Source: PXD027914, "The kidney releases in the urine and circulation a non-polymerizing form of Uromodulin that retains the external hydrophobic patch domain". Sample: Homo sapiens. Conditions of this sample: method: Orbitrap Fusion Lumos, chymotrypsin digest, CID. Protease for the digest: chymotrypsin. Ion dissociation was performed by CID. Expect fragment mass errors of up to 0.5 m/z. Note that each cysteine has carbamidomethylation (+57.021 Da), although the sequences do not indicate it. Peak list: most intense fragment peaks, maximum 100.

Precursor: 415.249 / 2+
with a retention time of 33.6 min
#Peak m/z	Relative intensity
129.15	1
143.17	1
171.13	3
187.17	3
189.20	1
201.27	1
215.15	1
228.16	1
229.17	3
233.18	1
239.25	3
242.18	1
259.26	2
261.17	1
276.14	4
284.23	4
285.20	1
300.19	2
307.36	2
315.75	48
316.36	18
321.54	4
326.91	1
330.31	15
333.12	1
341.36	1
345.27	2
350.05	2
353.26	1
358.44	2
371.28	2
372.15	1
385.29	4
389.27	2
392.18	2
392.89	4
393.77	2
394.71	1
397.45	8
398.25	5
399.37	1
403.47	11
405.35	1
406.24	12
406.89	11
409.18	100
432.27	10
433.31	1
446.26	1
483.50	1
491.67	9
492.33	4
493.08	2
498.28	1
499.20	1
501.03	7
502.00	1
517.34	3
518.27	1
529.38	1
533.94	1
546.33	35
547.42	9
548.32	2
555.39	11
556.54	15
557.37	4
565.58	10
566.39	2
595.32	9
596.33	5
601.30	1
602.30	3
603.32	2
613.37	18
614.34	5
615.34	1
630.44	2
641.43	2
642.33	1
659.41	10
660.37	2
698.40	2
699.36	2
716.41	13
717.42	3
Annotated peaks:
m/z 284.23: b3
m/z 330.31: y6++
m/z 345.27: y3
m/z 398.25: b4
m/z 399.37: b4 isotope
m/z 406.24: prec-H2O++
m/z 432.27: y4
m/z 433.31: y4 isotope
m/z 546.33: y5
m/z 547.42: y5 isotope
m/z 613.37: a6
m/z 659.41: y6
m/z 660.37: y6 isotope
m/z 716.41: y7
m/z 717.42: y7 isotope
Best candidate: LGINSRGL (99%)
Modifications: none; Theoretical neutral mass: 828.4818 Da; Share of listed intensity explained: 27%; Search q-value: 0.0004; Source protein: Polymeric immunoglobulin receptor (PIGR, P01833); Location: 112-119; Neutral mass: 828.483 Da; Cleavage: one end was not made by the enzyme